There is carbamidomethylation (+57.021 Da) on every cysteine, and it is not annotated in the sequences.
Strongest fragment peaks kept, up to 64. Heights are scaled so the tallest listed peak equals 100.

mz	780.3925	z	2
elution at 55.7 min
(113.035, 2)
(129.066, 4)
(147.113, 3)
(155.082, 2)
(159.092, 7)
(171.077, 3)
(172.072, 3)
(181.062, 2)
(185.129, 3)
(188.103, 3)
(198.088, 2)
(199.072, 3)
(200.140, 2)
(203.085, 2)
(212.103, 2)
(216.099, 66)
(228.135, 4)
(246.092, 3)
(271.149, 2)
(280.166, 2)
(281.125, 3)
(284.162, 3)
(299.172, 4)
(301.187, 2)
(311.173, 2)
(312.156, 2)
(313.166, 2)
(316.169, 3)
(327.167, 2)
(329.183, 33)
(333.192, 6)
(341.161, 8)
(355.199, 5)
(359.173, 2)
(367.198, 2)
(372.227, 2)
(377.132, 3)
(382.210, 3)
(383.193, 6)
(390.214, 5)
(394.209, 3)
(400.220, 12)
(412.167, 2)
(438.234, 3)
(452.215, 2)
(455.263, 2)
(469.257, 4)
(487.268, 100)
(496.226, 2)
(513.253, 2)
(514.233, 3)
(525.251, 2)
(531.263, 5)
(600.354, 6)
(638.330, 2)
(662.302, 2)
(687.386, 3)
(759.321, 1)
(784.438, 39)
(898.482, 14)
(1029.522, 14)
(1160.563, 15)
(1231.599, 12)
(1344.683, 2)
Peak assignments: 147.11 [y1]; 155.08 [int(PG)]; 159.09 [W immonium]; 185.13 [int(LA)]; 188.10 [a2]; 198.09 [b2-H2O]; 199.07 [b2-NH3]; 200.14 [int(NL-CO)]; 203.09 [int(AM)]; 212.10 [int(NP)]; 216.10 [b2]; 228.14 [int(NL)]; 246.09 [int(MN)]; 299.17 [int(NLA)]; 301.19 [a3]; 311.17 [b3-H2O]; 312.16 [b3-NH3]; 316.17 [y2-NH3]; 329.18 [b3]; 333.19 [y2]; 341.16 [int(PGW)]; 355.20 [int(SLPG)]; 372.23 [a4]; 377.13 [int(MMN)]; 382.21 [b4-H2O]; 383.19 [b4-NH3]; 390.21 [y3]; 400.22 [b4]; 469.26 [y4-H2O]; 487.27 [y4]; 513.25 [b5-H2O]; 514.23 [b5-NH3]; 531.26 [b5]; 600.35 [y5]; 638.33 [int(PSLPGW)]; 662.30 [b6]; 687.39 [y6]; 759.32 [b7-NH3]; 784.44 [y7]; 898.48 [y8]; 1029.52 [y9]; 1160.56 [y10]; 1231.60 [y11]; 1344.68 [y12]
Putative IDs:
  TNLAMMNPSLPGWK	99%
Modified residues: none
Calculated mass: 1558.7636 Da
Precursor mass error: +4.4 ppm
Intensity explained: 90%
Cleavages seen: 12 of 13
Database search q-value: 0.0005
From protein: Phosphoenolpyruvate carboxykinase, cytosolic [GTP] (PCK1, P35558)
Protein positions: 291-304
Order not shown by the fragments: T1-N2

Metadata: The analysed material came from Homo sapiens. Protease used: trypsin. For these measurements the instrument was Q Exactive and fragmentation was done by HCD.